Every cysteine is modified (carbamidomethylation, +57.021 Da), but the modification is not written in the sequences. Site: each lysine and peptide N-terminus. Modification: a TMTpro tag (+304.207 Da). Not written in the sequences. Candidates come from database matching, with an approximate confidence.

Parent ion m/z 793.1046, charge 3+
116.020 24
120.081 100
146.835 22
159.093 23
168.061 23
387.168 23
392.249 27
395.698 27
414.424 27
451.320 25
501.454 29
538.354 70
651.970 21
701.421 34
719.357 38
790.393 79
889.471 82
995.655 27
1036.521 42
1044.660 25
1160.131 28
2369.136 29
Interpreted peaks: 451.320 y1 | 538.354 y2 | 701.421 y3 | 392.249 b1 | 719.357 b4 | 790.393 b5 | 889.471 b6 | 1036.521 b7 | 120.081 Imm-F
Rank 1: SPDDAVFQQIALSYSK, 99%
Mods: only the fixed ones
Chemical formula: C95[13C]14H171N21[15N]4O33
Calculated monoisotopic mass: 2376.2822 Da
Backbone bonds with an ion: 8 of 15
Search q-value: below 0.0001
Residues the ladder does not order: P2-D4, Q8-S13

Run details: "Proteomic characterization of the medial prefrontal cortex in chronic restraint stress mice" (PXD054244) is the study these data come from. Species: Mus musculus. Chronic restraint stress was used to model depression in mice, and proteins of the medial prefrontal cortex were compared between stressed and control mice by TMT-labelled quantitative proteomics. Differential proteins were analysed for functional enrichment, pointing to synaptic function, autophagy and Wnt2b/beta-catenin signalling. Recorded for this sample: material: medial prefrontal cortex. Proteins were cut into peptides with trypsin. The instrument in this experiment was Orbitrap Fusion Lumos.